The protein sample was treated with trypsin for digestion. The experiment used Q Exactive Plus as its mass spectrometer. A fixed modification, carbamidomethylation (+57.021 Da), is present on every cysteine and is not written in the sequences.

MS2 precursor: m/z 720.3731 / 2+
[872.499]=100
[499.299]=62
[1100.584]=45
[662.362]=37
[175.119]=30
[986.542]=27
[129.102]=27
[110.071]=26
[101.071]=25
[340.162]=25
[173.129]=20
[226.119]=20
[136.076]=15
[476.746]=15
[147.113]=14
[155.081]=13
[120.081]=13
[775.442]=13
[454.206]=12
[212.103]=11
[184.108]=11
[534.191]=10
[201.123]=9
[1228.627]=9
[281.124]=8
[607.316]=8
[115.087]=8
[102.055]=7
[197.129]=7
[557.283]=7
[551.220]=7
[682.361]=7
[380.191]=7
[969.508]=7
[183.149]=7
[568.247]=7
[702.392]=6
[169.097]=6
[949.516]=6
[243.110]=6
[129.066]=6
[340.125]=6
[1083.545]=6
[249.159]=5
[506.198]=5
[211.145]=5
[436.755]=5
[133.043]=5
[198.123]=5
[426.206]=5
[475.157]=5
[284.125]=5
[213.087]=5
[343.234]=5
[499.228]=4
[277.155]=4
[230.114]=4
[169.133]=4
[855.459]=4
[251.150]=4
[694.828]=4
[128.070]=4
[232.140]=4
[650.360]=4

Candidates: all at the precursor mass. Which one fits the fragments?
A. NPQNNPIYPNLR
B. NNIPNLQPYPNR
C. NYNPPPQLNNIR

A

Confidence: 99%
Matched peaks:
101.071,imm(Q)
136.076,imm(Y)
175.119,y1
183.149,internal-PI-CO
184.108,a2
198.123,internal-PQ-CO
211.145,internal-PI
212.103,b2
226.119,internal-PQ
243.110,internal-QN
249.159,internal-IY-CO
277.155,internal-IY
340.162,b3
426.206,a4
436.755,y7²⁺
454.206,b4
499.299,y4
551.220,b5-NH3
568.247,b5
662.362,y5
775.442,y6
872.499,y7
969.508,y8-NH3
986.542,y8
1100.584,y9